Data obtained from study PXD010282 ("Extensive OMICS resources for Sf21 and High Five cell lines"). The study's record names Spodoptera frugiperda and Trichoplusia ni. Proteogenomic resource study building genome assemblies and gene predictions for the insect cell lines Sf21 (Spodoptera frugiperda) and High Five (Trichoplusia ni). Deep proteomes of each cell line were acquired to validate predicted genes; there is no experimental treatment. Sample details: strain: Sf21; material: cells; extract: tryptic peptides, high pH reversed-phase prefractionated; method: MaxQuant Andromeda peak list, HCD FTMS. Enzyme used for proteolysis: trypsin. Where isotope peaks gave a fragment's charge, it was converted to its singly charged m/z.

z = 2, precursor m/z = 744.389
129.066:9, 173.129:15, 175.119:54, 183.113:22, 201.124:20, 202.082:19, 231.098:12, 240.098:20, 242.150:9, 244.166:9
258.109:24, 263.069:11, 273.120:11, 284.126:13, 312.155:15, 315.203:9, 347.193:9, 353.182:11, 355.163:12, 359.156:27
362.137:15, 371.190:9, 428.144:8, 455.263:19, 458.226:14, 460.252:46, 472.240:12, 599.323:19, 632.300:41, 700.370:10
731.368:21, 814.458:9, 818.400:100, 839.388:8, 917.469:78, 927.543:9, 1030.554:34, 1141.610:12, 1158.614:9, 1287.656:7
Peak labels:
173.13 a2
175.12 y1
183.11 b2-18
201.12 b2
231.10 int TE
240.10 int EQ-18
242.15 int QL
258.11 int EQ
273.12 y2-17
312.16 b3-18
353.18 int EQL-18
359.16 int TEQ
371.19 int EQL
458.23 b4
460.25 y4
472.24 int TEQL
632.30 y6
731.37 y7
818.40 y8
917.47 y9
1030.55 y10
1158.61 y11
1287.66 y12
Peptide call: VTEQLVSVGDAVDR [99%]
Mods: none; Calculated mass: 1486.7627 Da; Bond coverage: 9 of 13; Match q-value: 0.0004; Neutral mass: 1486.763 Da